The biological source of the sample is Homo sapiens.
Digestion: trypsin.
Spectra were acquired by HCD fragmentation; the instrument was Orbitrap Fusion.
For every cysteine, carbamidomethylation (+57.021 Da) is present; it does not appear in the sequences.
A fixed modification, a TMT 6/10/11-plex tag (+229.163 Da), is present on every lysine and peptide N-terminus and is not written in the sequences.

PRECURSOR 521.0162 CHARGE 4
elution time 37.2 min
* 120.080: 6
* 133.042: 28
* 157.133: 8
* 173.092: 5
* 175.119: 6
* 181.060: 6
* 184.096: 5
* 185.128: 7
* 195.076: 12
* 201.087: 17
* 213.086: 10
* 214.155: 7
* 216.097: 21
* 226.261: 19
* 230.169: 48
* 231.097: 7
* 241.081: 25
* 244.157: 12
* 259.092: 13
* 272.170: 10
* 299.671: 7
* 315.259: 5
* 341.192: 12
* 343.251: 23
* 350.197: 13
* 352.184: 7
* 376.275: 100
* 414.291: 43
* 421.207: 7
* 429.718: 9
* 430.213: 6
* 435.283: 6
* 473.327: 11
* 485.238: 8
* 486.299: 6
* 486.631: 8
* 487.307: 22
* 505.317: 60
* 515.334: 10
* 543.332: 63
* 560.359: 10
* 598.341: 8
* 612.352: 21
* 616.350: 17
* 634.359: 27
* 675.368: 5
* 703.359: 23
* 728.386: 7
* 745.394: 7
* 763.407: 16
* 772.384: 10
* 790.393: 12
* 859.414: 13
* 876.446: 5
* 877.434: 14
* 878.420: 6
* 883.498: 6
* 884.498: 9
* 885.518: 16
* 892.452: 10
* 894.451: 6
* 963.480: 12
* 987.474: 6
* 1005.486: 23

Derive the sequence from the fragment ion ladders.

The precursor sits at m/z 521.0162 with charge 4+, so the neutral mass is 2080.036 Da.

In the y series, reading runs from the C-terminus and begins at water plus a proton (19.018):
y1 376.275: +357.257 = K(+229.16)
y2 505.317: +129.042 = E
y3 634.359: +129.042 = E
y4 763.407: +129.048 = E
y5 892.452: +129.045 = E
y6 963.480: +71.028 = A
From the final y ion to the full peptide (MH+): 1117.56 = a gap, not read here

b ions read from the N-terminal end; the starting point is a proton (1.007):
b1 343.251: +342.244 = L/I with the terminal +229.16
b2 414.291: +71.040 = A
b3 543.332: +129.041 = E
b4 703.359: +160.027 = C(+57.02)
b5 790.393: +87.034 = S
b6 877.434: +87.041 = S
b7 1005.486: +128.052 = Q

Given the precursor mass, the b ion at 1005.486 and the y ion at 963.480 break bonds that are 113.08 apart: L/I

The peptide IAECSSQLAEEEEK is the match, with a theoretical mass of 2080.040 Da. Note that the steps do not separate L from I.

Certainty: 99%
Identified fragments:
| m/z | ion |
|---|---|
| 376.275 | y1 |
| 543.332 | b3 |
| 505.317 | y2 |
| 230.169 | intact tag |
| 414.291 | b2 |
| 133.042 | imm(C(cam)) |
| 634.359 | y3 |
| 241.081 | int EE-H2O |
| 1005.486 | b7 |
| 703.359 | b4 |
| 343.251 | b1 |
| 487.307 | y2-H2O |
| 216.097 | int SQ |
| 201.087 | int AE |
| 616.350 | y3-H2O |
| 763.407 | y4 |
| 877.434 | b6 |
| 859.414 | b6-H2O |
| 259.092 | int EE |
| 244.157 | y2-H2O^2 |
| 790.393 | b5 |
| 963.480 | y6 |
| 772.384 | b5-H2O |
| 892.452 | y5 |
| 515.334 | a3 |
| 157.133 | int LA-CO |
| 231.097 | int EE-CO |
| 185.128 | int LA |
| 745.394 | y4-H2O |
| 987.474 | b7-H2O |
| 173.092 | int AE-CO |
| 315.259 | a1 |
| 675.368 | a4 |